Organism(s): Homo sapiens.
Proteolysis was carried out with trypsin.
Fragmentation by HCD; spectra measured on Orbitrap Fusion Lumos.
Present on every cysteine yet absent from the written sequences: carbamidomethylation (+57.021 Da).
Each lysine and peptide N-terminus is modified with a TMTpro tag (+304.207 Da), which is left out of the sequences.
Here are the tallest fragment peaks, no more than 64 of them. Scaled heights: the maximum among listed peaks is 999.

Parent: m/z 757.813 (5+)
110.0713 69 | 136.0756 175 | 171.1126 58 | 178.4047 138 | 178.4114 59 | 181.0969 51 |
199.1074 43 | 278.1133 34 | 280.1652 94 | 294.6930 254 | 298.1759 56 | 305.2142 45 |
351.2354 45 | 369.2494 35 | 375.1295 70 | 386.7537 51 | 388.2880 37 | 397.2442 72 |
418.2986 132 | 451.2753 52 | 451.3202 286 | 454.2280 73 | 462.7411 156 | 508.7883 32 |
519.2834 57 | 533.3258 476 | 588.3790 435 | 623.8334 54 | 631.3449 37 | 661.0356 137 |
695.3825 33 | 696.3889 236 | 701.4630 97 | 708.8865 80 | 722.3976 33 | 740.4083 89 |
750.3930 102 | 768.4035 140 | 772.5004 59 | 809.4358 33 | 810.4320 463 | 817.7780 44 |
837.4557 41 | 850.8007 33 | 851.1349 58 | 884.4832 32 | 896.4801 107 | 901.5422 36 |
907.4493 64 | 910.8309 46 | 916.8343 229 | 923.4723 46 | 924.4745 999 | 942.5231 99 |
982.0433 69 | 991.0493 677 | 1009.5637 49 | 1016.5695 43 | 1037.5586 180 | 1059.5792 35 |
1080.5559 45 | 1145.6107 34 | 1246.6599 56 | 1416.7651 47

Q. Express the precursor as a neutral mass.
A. (m/z − 1.00728) × 5 = 3784.029 Da.

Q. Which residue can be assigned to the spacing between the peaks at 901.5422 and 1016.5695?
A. Observed 115.0273, residue mass 115.0269, matched to aspartate (D).

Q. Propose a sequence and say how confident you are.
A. LDYNNIPTVVFSHPPIGTVGLTEDEAIHK (99%)

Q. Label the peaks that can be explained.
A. {"110.0713": "Imm-H", "136.0756": "Imm-Y", "171.1126": "internal IG", "181.0969": "internal PT-H2O", "199.1074": "internal PT", "278.1133": "internal YN", "280.1652": "internal PTV-H2O", "294.6930": "y2++", "298.1759": "internal PTV", "305.2142": "tag ion", "351.2354": "y3++", "386.7537": "y4++", "397.2442": "internal PTVV", "418.2986": "b1+", "451.2753": "y5++", "451.3202": "y1+", "508.7883": "y6++", "533.3258": "b2+", "588.3790": "y2+", "623.8334": "y8++", "631.3449": "internal PTVVFS", "661.0356": "y16+++", "696.3889": "b3+", "701.4630": "y3+", "708.8865": "y10++", "772.5004": "y4+", "810.4320": "b4+", "817.7780": "y20+++", "837.4557": "y13++", "850.8007": "y21+++", "851.1349": "y21+++ iso1", "884.4832": "y22+++", "896.4801": "a5+", "901.5422": "y5+", "907.4493": "b5-NH3+", "916.8343": "y23+++", "924.4745": "b5+", "942.5231": "y15++", "982.0433": "y16-H2O++", "991.0493": "y16++", "1009.5637": "a6+", "1016.5695": "y6+", "1037.5586": "b6+", "1059.5792": "y17++", "1145.6107": "y7+", "1246.6599": "y8+", "1416.7651": "y10+"}

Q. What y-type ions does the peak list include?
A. y1, y2, y3, y4, y5, y6, y7, y8, y10, y13, y15, y16, y17, y20, y21, y22 and y23.

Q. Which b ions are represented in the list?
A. b1, b2, b3, b4, b5 and b6.

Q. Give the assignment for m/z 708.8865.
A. The ion at m/z 708.8865 is y10++, corresponding to the last 10 residues (GLTEDEAIHK), charge 2+.